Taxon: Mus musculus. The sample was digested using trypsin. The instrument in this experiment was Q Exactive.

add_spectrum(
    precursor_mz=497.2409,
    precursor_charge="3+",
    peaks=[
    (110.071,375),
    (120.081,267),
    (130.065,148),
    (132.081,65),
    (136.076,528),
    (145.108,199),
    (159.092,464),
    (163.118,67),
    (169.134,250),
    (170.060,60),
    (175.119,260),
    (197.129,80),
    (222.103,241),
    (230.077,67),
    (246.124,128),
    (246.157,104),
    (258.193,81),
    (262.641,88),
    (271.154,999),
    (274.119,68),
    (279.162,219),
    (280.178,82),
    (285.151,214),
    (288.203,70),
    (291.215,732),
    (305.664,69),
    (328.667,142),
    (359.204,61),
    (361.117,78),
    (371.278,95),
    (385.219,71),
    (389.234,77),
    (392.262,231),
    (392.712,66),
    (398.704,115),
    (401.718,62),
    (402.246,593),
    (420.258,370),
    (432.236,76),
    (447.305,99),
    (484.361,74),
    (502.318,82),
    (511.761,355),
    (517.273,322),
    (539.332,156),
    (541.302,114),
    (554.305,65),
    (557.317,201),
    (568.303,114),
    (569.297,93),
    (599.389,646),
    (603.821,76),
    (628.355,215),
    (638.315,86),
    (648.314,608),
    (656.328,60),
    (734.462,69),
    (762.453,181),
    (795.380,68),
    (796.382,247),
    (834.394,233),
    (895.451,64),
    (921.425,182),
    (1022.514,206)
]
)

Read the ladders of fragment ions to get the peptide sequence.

In neutral form, the 3+ precursor at m/z 497.2409 has a mass of 1488.701 Da.

y ions: C-terminus first, starting mass water plus a proton (19.018):
y1 175.119: +156.101 = R
y2 288.203: +113.084 = L/I
y3 402.246: +114.043 = N
y4 517.273: +115.027 = D
y5 648.314: +131.041 = M
y6 834.394: +186.080 = W
y7 921.425: +87.031 = S
Final y -> MH+: 568.28 = a gap, not read here

b-ion ladder, read starting at the N-terminus, from a single proton (1.007):
b1 246.157: +245.150 = T with the terminal +144.10
b2 432.236: +186.079 = W
b3 569.297: +137.061 = H
b4 656.328: +87.031 = S

For the matched peptide, [iTRAQ4plex]-TWHSWMDNIR, the calculated mass is 1488.705 Da. These steps cannot tell L from I.

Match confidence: 99%
Annotation: y1+ 175.119, y2+ 288.203, y3+ 402.246, y4+ 517.273, y5+ 648.314, y6+ 834.394, y7+ 921.425, b1+ 246.157, b2+ 432.236, b3+ 569.297, b3++ 285.151, b4+ 656.328, b4++ 328.667, y3-NH3+ 385.219, b4-H2O+ 638.315, a3+ 541.302, int MDN 361.117, Imm-H 110.071, Imm-W 159.092, tag ion 145.108